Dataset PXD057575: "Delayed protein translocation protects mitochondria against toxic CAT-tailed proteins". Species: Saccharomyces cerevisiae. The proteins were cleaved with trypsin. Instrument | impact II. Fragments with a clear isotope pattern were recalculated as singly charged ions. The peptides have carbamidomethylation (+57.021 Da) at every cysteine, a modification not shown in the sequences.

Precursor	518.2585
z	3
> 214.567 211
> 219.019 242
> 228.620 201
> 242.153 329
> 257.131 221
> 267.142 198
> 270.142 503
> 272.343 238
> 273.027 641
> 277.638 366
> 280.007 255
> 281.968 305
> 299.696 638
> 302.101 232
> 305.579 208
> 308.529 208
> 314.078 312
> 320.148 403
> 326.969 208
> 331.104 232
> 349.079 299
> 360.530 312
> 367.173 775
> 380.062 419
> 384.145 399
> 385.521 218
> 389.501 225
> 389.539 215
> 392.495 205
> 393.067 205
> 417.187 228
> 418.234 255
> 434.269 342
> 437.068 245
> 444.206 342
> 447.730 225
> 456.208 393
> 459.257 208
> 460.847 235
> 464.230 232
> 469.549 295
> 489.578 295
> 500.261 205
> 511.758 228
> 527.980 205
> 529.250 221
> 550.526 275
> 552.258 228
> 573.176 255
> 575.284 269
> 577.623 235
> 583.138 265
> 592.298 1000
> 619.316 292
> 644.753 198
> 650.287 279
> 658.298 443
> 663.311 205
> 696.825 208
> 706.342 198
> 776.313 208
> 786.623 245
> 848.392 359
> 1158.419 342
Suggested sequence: LRGEYNDLQSETK
Estimated probability: 0.90
Modified residues: none; Elemental formula: C65H105N19O25; Error: +0.5 ppm; Explained intensity: 10%; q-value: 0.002; Taxon: Saccharomyces cerevisiae; Precursor neutral mass: 1551.754 Da; Order not fixed by the main ion series: L1-Y5, N6-D7, S10-K13
Fragment assignments:
464.23: y4
592.30: y5
619.32: b5
848.39: b7